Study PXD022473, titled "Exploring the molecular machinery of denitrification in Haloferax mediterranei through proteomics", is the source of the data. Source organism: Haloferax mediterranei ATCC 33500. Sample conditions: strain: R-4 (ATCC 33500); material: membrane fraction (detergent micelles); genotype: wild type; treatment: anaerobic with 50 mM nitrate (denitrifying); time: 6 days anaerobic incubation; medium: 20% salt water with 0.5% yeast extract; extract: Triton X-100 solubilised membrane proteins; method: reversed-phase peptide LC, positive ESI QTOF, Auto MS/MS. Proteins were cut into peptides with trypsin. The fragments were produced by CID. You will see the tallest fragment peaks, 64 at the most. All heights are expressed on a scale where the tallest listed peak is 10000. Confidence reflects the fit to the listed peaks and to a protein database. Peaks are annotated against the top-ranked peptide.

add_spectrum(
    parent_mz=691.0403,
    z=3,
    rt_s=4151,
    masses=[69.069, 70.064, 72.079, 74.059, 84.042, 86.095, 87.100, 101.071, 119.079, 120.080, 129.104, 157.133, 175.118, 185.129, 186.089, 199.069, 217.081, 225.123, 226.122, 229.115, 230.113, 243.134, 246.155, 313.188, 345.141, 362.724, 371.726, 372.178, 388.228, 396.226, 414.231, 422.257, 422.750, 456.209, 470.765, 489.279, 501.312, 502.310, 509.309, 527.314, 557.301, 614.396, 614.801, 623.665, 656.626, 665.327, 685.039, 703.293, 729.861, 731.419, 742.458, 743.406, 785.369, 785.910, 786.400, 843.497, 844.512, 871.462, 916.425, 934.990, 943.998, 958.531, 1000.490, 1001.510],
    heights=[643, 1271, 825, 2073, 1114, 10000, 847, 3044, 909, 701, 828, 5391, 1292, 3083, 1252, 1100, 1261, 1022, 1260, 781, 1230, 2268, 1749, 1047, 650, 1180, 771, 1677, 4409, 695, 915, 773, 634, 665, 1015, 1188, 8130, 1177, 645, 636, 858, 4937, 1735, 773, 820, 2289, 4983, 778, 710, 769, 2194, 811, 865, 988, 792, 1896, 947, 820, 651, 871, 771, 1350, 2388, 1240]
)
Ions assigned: 72.079 (imm V) | 74.059 (imm T) | 86.095 (imm L/I) | 87.100 (imm L/I+i) | 101.071 (imm Q) | 157.133 (a2) | 175.118 (y1) | 185.129 (b2) | 199.069 (internal-DT-H2O) | 217.081 (internal-DT) | 229.115 (internal-DI) | 230.113 (internal-QT) | 313.188 (b3) | 345.141 (internal-DTQ) | 371.726 (y6^2) | 388.228 (y3) | 396.226 (b4-H2O) | 414.231 (b4) | 422.257 (y7^2) | 470.765 (y8-H2O^2) | 501.312 (y4) | 509.309 (b5-H2O) | 527.314 (b5) | 557.301 (b10^2) | 614.396 (y5) | 614.801 (b11^2) | 665.327 (b12^2) | 685.039 (precursor-H2O^3) | 742.458 (y6) | 785.910 (b14^2) | 843.497 (y7) | 871.462 (y15-NH3^2) | 934.990 (y16-H2O^2) | 943.998 (y16^2) | 958.531 (y8) | 1000.490 (b9)
Interpretation: AIQTLKDDDIDTQLINVR (near certain, 99%)
Modifications: none
Error: +1.6 ppm
Share of listed intensity explained: 73%
Organism: Haloferax mediterranei
Order taken from the database: A1-I2, K6-D9, N16-V17